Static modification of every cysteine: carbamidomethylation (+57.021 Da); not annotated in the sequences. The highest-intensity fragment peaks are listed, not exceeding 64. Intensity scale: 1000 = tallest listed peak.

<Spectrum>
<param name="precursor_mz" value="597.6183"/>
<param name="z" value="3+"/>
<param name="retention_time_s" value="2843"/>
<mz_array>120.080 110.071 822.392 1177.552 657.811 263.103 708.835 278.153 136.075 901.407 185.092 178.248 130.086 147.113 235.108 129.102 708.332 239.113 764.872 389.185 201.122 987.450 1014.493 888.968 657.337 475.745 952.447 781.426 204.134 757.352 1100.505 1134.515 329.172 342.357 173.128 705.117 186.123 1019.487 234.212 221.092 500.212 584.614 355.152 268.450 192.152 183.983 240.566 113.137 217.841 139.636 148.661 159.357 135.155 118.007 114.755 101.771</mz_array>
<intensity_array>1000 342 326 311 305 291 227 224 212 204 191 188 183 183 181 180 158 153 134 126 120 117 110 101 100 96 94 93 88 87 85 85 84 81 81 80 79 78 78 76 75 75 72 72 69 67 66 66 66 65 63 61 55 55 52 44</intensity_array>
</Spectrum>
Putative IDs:
* FDITHYIEDHIEMK, 99%
Elemental formula: C81H119N19O25S | Theoretical neutral mass: 1789.8345 Da | Explained intensity: 66% | Cleavages seen: 11 of 13 | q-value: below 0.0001 | Protein match: Amidophosphoribosyltransferase (CUC04_01570, A0A2G9IEL4) | Location: 207-220 | Organism: Prevotella intermedia | Stretches of unproven order: H10-E12
Explained peaks: 110.071 is immonium H; 120.080 is immonium F; 129.102 is y1-18; 130.086 is y1-17; 136.075 is immonium Y; 147.113 is y1; 235.108 is a2; 239.113 is TH internal; 263.103 is b2; 278.153 is y2; 329.172 is y5^2; 389.185 is b6^2; 657.337 is y5; 657.811 is y10^2; 708.332 is y11^2; 708.835 is y11^2+i; 757.352 is b12^2; 764.872 is y12^2; 822.392 is y13^2; 901.407 is y7; 1014.493 is y8; 1019.487 is b8; 1134.515 is b9; 1177.552 is y9

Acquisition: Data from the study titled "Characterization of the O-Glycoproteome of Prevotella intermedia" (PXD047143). Sample organism: Prevotella intermedia ATCC 25611 = DSM 20706. Sample details: strain: ATCC 25611. Digested with trypsin. The instrument used was Orbitrap Fusion Lumos.